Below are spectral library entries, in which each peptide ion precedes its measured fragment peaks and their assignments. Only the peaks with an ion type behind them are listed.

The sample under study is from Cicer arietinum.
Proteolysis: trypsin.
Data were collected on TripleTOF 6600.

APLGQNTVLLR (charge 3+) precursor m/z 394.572
(169.099,94) <b2>,
(288.203,165) <y2>,
(388.565,94) <precursor-H2O+++>,
(401.285,1000) <y3>,
(467.260,123) <b5>,
(500.357,385) <y4>,
(546.826,80) <y10-H2O++>,
(581.307,165) <b6>,
(664.352,189) <b7-H2O>,
(682.353,237) <b7>,
(698.413,47) <y6-NH3>,
(764.395,47) <b8-NH3>,
(876.489,20) <b9-H2O>,
(883.490,50) <y8-NH3>
Est. probability: 0.99

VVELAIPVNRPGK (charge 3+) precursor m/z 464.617
(129.102,18) <y1-H2O>,
(147.115,23) <y1>,
(157.134,18) <int. LA-CO>,
(171.150,356) <a2>,
(185.128,27) <int. LA>,
(199.144,181) <b2>,
(201.123,45) <int. VE-CO>,
(215.140,62) <int. EL-CO>,
(229.120,23) <int. VE>,
(243.136,108) <int. EL>,
(296.158,55) <int. ELA-H2O>,
(314.170,191) <int. ELA>,
(328.188,59) <b3>,
(342.204,27) <int. VEL>,
(381.250,36) <int. AIPV>,
(427.257,41) <int. ELAI>,
(467.273,35) <int. PVNR>,
(476.290,18) <y9++>,
(532.831,59) <y10++>,
(554.308,18) <y5-NH3>,
(571.329,77) <y5>,
(588.349,23) <y11-H2O++>,
(670.397,36) <y6>,
(767.452,1000) <y7>,
(880.539,55) <y8>,
(951.572,64) <y9>,
(1193.698,194) <y11>,
(1292.767,45) <y12>
Est. probability: 0.99

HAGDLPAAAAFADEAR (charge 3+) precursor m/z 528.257
(120.080,660) <F immonium>,
(175.120,825) <y1>,
(331.664,330) <b7++>,
(381.147,495) <b4>,
(402.701,330) <b9++>,
(490.226,572) <y4>,
(494.234,825) <b5>,
(561.264,990) <y5>,
(662.331,1000) <b7>,
(691.305,330) <y6-NH3>,
(708.339,495) <y6>,
(733.377,990) <b8>,
(779.362,496) <y7>,
(804.399,495) <b9>,
(850.407,825) <y8>,
(921.450,341) <y9>
Est. probability: 0.99

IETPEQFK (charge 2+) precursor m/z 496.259
(215.139,1000) <a2>,
(243.136,292) <b2>,
(324.669,146) <y5++>,
(422.241,146) <y3>,
(570.266,146) <b5>,
(630.332,146) <y5-H2O>,
(648.340,416) <y5>,
(749.387,731) <y6>,
(860.406,365) <y7-H2O>,
(878.422,292) <y7>
Est. probability: 0.90

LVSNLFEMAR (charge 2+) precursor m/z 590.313
(185.163,199) <a2>,
(377.203,133) <y3>,
(506.242,133) <y4>,
(653.310,199) <y5>,
(766.391,133) <y6>,
(967.457,1000) <y8>,
(1049.503,55) <y9-NH3>,
(1066.536,133) <y9>
Est. probability: 0.99

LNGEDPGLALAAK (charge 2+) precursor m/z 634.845
(147.110,372) <y1>,
(172.072,248) <int. NG>,
(200.142,248) <a2>,
(211.107,372) <b2-NH3>,
(228.138,496) <b2>,
(370.742,372) <y8++>,
(473.313,372) <y5>,
(529.231,372) <b5>,
(643.410,496) <y7>,
(740.467,1000) <y8>,
(855.485,124) <y9>,
(1041.560,876) <y11>
Est. probability: 0.99